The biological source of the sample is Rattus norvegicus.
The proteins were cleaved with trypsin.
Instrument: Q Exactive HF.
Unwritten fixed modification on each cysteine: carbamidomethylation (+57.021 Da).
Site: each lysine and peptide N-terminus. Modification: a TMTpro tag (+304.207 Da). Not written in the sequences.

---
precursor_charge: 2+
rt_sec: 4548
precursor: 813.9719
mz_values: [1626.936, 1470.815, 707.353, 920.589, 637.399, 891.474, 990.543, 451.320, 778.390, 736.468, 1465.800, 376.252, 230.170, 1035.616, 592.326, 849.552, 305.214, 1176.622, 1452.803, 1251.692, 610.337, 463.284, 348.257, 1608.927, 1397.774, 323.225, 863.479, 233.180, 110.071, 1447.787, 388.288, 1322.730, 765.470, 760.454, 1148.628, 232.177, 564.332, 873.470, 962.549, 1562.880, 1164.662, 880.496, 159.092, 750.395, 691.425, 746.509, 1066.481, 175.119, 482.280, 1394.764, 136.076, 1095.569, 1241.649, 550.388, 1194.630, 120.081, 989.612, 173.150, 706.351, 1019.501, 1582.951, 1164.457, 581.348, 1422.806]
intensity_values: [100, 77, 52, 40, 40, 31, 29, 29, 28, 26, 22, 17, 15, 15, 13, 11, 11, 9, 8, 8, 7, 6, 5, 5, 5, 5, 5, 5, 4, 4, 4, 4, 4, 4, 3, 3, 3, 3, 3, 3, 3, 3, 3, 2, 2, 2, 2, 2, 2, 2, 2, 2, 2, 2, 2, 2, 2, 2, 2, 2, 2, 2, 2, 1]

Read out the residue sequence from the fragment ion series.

A precursor at m/z 813.9719 with charge 2+ means a neutral mass of 1625.929 Da.

y series | from C-terminus | start H2O + H+ (19.018):
y1 451.320: +432.302 = K(+304.21)
y2 637.399: +186.079 = W
y3 736.468: +99.069 = V
y4 849.552: +113.084 = L/I
y5 920.589: +71.037 = A
y6 1035.616: +115.027 = tentatively D
y7 1164.662: +129.046 = E
y8 1251.692: +87.030 = S
Subtract the last y ion from the whole peptide (MH+): 375.24 = A with the terminal +304.21

b ions in order from the N-terminus, measured from a proton (1.007):
b1 376.252: +375.245 = A with the terminal +304.21
b2 463.284: +87.032 = S
b3 592.326: +129.042 = E
b4 707.353: +115.027 = tentatively D
b5 778.390: +71.037 = A
b6 891.474: +113.084 = L/I
b7 990.543: +99.069 = V
b8 1176.622: +186.079 = W
Step from the final b ion to the whole peptide (MH+ - H2O): 432.30 = K(+304.21)

These singly charged ions give only part of the sequence: ASE<115.027>ALVWK. L is written for L/I.

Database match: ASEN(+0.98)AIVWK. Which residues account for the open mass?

- N(+0.98): calculated 115.027, observed 115.027
Total: 1625.927 Da calculated, 1625.929 Da from the precursor.

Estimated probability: 99%
Assignments: 1626.936 [p], 707.353 [b4], 920.589 [y5], 637.399 [y2], 891.474 [b6], 990.543 [b7], 451.320 [y1], 778.390 [b5], 736.468 [y3], 376.252 [b1], 1035.616 [y6], 592.326 [b3], 849.552 [y4], 305.214 [tag ion], 1176.622 [b8], 1251.692 [y8], 463.284 [b2], 348.257 [a1], 863.479 [a6], 1148.628 [a8], 564.332 [a3], 873.470 [b6-H2O], 962.549 [a7], 1164.662 [y7], 159.092 [W immonium], 750.395 [a5]